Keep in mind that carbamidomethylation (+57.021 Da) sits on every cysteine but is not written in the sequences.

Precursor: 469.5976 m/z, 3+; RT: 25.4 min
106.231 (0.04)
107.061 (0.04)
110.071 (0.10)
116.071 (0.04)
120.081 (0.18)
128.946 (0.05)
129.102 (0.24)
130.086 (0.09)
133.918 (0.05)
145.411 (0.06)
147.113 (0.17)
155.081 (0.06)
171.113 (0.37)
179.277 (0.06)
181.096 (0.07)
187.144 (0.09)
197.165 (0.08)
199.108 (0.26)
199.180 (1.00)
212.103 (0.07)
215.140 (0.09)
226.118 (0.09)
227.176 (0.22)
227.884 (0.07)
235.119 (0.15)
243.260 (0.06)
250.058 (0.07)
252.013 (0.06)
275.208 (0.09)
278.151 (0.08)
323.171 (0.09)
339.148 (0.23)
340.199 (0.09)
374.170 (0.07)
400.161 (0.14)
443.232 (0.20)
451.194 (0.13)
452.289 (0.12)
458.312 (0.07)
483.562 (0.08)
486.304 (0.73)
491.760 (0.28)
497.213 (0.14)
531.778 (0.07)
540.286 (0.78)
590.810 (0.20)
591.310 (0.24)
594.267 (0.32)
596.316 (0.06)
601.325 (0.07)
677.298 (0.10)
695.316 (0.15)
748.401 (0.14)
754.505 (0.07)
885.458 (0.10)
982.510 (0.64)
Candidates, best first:
1) IITPPHFDPNKK (confidence 99%)
Theoretical neutral mass: 1405.7718 Da | Bonds covered: 9 of 11 | Observed mass: 1405.771 Da | Specificity: one end was not made by the enzyme | Order not fixed by the main ion series: P9-N10
Fragment assignments: y_1 (147.113) | y_2 (275.208) | y_4 (486.304) | y_5 (601.325) | y_6 (748.401) | y_7 (885.458) | y_7++ (443.232) | y_8 (982.510) | y_8++ (491.760) | y_9++ (540.286) | y_10++ (590.810) | b_2 (227.176) | y_1-H2O (129.102) | y_1-NH3 (130.086) | a_2 (199.180) | int TP-CO (171.113) | int TP-H2O (181.096) | int IT-CO (187.144) | int TP (199.108) | int PN (212.103) | int IT (215.140) | int PH (235.119) | int PNK (340.199) | int HFD (400.161) | int PHFD (497.213) | int PPHFD (594.267) | imm H (110.071) | imm F (120.081) | y_10++ iso1 (591.310)

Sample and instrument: Species sampled: Prevotella intermedia ATCC 25611 = DSM 20706. Conditions of this sample: strain: ATCC 25611. Proteins were proteolysed with trypsin. Analysis was carried out on Orbitrap Fusion Lumos.